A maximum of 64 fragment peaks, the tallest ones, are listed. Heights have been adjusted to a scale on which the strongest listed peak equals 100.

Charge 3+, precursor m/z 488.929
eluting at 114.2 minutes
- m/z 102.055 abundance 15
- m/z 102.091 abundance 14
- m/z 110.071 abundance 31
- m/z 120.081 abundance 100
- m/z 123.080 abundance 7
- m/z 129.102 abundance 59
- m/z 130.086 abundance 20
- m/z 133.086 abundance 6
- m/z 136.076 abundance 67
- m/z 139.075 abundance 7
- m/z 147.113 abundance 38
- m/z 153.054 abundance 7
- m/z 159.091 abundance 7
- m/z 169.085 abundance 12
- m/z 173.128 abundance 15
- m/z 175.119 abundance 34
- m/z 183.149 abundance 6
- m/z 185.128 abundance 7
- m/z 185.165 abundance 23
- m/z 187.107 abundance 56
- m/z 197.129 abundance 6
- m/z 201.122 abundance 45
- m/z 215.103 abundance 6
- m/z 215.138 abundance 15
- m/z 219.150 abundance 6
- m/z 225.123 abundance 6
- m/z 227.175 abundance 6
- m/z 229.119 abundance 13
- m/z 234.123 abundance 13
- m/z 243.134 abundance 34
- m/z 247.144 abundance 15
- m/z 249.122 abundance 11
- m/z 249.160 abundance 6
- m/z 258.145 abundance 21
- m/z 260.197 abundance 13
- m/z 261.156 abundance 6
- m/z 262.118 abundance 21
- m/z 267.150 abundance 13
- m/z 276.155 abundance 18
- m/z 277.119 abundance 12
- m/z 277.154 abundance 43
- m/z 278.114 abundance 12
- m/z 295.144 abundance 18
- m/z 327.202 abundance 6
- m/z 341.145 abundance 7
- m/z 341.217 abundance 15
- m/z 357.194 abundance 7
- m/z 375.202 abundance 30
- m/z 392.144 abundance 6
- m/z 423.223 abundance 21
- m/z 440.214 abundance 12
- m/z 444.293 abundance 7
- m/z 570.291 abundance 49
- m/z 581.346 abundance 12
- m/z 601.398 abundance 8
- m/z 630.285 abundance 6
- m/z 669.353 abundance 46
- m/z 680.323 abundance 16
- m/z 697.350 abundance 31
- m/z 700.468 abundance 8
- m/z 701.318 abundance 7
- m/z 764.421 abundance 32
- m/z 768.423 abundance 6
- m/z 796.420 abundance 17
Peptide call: DLKPENVVFFEK 99%
Elemental formula: C69H105N15O20 | Intensity explained: 43% | Cleavages seen: 7 of 11 | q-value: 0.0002 | Species: Mus musculus | Precursor neutral mass: 1463.765 Da | Order not fixed by the main ion series: D1-L2, K3-N6
Annotation:
102.06	Imm-E
120.08	Imm-F
129.10	y1-H2O
130.09	y1-NH3
147.11	y1
201.12	a2
229.12	b2
258.15	y2-H2O
276.16	y2
341.15	internal PEN
423.22	y3
440.21	internal PENV
570.29	y4
669.35	y5
680.32	b6-NH3
697.35	b6
768.42	y6
796.42	b7

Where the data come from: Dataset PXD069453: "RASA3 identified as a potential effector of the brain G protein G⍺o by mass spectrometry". organism=Mus musculus. Sample details: material: whole brain lysate immunoprecipitate; treatment: anti-Gαo IP, GTPγS; dose: 100 µM nucleotide; extract: gel plug in-gel tryptic digest. Digestion: trypsin. Instrument | Q Exactive Plus.